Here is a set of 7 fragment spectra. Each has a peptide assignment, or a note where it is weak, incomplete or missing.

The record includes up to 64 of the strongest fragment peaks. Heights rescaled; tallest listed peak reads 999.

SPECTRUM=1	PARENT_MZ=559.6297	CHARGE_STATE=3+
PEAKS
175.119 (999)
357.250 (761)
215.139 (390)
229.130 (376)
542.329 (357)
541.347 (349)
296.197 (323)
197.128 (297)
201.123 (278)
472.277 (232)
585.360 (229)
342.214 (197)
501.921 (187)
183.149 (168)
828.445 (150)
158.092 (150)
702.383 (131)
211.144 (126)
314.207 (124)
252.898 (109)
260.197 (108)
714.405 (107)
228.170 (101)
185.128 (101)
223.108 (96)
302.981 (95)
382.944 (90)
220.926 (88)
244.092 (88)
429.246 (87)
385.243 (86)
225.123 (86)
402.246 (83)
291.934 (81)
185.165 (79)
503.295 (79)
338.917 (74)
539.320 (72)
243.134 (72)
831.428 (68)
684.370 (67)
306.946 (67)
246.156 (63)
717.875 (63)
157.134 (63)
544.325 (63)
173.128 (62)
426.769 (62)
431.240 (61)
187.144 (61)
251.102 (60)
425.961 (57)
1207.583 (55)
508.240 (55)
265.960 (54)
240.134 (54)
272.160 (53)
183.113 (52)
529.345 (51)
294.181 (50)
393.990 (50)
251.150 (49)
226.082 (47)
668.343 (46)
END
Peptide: EIVKSYENELDPLK (confidence 0.99)
Bonds covered: 9 of 13 | Protein's organism: Homo sapiens | Measured neutral mass: 1675.867 Da
Peak identities: 260.197: y2 | 357.250: y3 | 472.277: y4 | 585.360: y5 | 714.405: y6 | 828.445: y7 | 1207.583: y10 | 668.343: y11^2 | 717.875: y12^2 | 243.134: b2 | 225.123: b2-H2O | 539.320: b5-H2O | 702.383: b6-H2O | 831.428: b7-H2O | 215.139: a2 | 314.207: a3 | 508.240: KSYE internal

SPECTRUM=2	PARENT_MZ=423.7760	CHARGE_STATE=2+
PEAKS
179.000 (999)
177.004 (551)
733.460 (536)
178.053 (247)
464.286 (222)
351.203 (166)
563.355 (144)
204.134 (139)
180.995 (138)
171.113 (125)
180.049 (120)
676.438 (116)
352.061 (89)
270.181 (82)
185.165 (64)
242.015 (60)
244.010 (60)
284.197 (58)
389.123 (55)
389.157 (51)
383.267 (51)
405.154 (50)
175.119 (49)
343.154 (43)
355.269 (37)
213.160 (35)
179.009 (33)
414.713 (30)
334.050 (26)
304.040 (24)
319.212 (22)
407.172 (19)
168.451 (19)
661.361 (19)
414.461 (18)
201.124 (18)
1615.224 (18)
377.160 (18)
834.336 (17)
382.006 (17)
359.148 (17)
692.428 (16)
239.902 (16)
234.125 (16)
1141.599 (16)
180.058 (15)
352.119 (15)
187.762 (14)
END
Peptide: IVIGLFGK (confidence 0.70) / IVGILFGK (confidence 0.05)
Measured neutral mass: 845.537 Da
Peak identities for the leading candidate: 204.134: y2 | 351.203: y3 | 464.286: y4 | 733.460: y7 | 213.160: b2 | 383.267: b4 | 185.165: a2 | 355.269: a4 | 270.181: VIG internal | 284.197: IGL internal

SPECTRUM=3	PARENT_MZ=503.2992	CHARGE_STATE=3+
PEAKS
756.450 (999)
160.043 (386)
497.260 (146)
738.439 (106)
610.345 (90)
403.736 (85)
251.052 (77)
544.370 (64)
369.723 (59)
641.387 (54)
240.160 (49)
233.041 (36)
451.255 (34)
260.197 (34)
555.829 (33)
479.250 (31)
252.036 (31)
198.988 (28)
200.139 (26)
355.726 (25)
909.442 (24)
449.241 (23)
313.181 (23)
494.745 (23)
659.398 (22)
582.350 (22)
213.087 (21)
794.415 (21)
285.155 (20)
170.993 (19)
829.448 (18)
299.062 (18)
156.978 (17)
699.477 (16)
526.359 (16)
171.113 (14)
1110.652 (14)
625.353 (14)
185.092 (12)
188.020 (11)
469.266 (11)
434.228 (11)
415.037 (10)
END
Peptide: GINIPADQPITKLK (confidence 0.75)
Measured neutral mass: 1506.876 Da
Peak identities: 260.197: y2 | 699.477: y6 | 1110.652: y10 | 555.829: y10^2 | 171.113: b2 | 285.155: b3

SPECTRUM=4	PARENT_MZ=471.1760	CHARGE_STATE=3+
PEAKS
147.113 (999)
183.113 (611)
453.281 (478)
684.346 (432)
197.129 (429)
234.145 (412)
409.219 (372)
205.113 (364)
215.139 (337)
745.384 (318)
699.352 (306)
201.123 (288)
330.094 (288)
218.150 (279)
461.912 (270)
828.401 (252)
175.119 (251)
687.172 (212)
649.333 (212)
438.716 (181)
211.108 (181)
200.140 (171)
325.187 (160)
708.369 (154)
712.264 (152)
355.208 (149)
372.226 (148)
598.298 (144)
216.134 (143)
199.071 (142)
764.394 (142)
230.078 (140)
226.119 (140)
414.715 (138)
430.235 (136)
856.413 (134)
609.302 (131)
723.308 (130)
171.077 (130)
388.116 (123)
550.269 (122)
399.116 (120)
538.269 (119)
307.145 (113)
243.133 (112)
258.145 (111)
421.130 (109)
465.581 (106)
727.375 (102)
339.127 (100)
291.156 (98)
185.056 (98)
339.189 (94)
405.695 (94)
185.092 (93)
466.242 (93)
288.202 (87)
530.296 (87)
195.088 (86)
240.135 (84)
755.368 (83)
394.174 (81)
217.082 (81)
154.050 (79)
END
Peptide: unassigned
Measured neutral mass: 1410.506 Da

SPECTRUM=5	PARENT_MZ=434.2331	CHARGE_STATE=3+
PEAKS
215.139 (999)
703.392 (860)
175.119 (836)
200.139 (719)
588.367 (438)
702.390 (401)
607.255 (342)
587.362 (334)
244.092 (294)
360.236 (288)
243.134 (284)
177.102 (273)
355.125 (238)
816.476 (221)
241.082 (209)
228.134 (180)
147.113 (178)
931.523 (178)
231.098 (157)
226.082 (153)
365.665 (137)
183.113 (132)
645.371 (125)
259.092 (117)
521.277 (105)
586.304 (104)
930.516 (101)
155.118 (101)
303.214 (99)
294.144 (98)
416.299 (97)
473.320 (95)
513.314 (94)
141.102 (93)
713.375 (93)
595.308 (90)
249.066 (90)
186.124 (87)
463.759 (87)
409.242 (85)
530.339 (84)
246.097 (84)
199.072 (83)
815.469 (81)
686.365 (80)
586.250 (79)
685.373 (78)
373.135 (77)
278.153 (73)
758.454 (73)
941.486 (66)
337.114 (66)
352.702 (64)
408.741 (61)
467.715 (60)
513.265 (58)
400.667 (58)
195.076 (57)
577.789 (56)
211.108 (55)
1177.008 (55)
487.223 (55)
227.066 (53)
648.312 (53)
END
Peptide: no peptide assigned
Measured neutral mass: 1299.677 Da

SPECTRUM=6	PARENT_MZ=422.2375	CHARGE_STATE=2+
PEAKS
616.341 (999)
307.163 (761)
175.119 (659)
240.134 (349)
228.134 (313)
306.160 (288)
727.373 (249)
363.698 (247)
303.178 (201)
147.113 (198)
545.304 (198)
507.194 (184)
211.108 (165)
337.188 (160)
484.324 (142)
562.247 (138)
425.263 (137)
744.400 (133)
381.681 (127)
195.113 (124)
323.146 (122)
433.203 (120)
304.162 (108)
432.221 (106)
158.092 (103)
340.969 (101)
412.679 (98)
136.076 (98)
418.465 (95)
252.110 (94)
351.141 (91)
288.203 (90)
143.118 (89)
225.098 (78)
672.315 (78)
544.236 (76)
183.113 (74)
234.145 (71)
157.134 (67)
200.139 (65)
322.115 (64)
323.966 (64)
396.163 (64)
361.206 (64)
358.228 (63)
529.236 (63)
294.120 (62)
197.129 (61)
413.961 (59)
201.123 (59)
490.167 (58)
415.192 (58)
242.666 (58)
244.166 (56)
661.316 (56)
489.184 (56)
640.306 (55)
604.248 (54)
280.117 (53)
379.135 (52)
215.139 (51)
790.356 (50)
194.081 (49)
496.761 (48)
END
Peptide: VQALEQR (confidence 0.95)
Bonds covered: 6 of 6 | Protein's organism: Homo sapiens | Measured neutral mass: 842.460 Da
Peak identities: 175.119: y1 | 303.178: y2 | 432.221: y3 | 545.304: y4 | 616.341: y5 | 744.400: y6 | 228.134: b2 | 158.092: y1-NH3 | 415.192: y3-NH3 | 727.373: y6-NH3 | 363.698: y6-H2O^2 | 211.108: b2-NH3 | 200.139: a2

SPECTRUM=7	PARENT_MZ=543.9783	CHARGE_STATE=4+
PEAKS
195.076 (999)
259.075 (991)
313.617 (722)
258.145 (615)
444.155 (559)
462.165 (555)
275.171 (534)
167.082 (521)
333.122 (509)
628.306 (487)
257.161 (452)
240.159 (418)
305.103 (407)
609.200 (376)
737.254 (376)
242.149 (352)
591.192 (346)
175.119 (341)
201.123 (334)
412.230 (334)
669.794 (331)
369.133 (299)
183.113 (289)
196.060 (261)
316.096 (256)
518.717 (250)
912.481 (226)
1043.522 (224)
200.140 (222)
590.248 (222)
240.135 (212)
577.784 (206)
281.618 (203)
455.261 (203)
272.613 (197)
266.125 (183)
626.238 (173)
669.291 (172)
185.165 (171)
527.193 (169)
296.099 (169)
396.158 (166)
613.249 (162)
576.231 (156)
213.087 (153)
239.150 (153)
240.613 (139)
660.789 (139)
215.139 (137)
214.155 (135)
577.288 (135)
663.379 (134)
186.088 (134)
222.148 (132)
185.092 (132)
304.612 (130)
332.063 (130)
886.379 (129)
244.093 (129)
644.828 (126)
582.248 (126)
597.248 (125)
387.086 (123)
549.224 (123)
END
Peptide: no reliable match
Measured neutral mass: 2171.884 Da

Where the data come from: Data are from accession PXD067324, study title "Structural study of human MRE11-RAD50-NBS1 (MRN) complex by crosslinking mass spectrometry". Sample: Homo sapiens. Crosslinking mass spectrometry of purified recombinant human MRE11-RAD50-NBS1 (MRN) complex bound to DNA in the presence of ATM, to support cryo-EM structural models of DNA end sensing. One crosslinked gel sample was injected twice with two stepped collision energy settings. The protein sample was treated with trypsin for digestion. Run on Orbitrap Exploris 480. Note that fragments of known charge are reported as if singly charged.